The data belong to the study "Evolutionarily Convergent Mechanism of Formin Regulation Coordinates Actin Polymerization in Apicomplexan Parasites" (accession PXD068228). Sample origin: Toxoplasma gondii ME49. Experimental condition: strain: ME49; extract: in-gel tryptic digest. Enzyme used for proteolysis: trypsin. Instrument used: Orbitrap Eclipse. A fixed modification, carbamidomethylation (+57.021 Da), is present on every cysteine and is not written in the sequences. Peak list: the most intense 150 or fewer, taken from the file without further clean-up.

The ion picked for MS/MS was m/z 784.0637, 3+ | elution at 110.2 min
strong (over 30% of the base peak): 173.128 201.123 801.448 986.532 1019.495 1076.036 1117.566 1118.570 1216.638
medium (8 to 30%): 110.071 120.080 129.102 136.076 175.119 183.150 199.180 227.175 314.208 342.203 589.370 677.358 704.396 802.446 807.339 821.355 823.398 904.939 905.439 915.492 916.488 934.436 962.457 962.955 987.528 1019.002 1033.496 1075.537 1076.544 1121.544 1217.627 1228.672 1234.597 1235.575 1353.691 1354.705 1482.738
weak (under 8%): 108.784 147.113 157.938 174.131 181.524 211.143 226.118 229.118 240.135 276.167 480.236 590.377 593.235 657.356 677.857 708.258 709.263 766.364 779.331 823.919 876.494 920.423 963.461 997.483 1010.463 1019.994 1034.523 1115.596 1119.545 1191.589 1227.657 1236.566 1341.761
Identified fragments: 175.119 -> y1, 276.167 -> y2, 589.370 -> y5, 704.396 -> y6, 801.448 -> y7, 915.492 -> y8, 986.532 -> y9, 1117.566 -> y10, 1216.638 -> y11, 1353.691 -> y12, 677.358 -> y12++, 1482.738 -> y13, 823.398 -> y14++, 904.939 -> y15++, 962.457 -> y16++, 1019.002 -> y17++, 1075.537 -> y18++, 201.123 -> b2, 314.208 -> b3, 997.483 -> b8, 766.364 -> b13-H2O++, 173.128 -> a2, 199.180 -> IL-CO internal, 227.175 -> IL internal, 229.118 -> LD internal, 342.203 -> LLD internal, 593.235 -> YYEH internal, 110.071 -> immonium H, 136.076 -> immonium Y, 174.131 -> a2 M+1, 590.377 -> y5 M+1, 677.857 -> y12++ M+1, 802.446 -> y7 M+1, 905.439 -> y15++ M+1, 916.488 -> y8 M+1, 962.955 -> y16++ M+1, 963.461 -> y16++ M+2, 987.528 -> y9 M+1, 1019.495 -> y17++ M+1, 1019.994 -> y17++ M+2, 1076.036 -> y18++ M+1, 1076.544 -> y18++ M+2, 1118.570 -> y10 M+1, 1354.705 -> y12 M+1
Suggested sequence: SILLDYYEHVMANPDSLLTR
Posterior probability: 99%
Competing matches: none found
Modifications: none
Elemental formula: C105H164N26O33S
Precursor mass error: +0.8 ppm
Matched intensity: 76%
Backbone bonds with an ion: 16 of 19
Protein match: Phosphatidylinositol-4-phosphate 5-kinase (TGME49_230490, S8F6A4)
Position in protein: 1030-1049
Organism: Toxoplasma gondii
Order taken from the database: S1-I2, S16-L18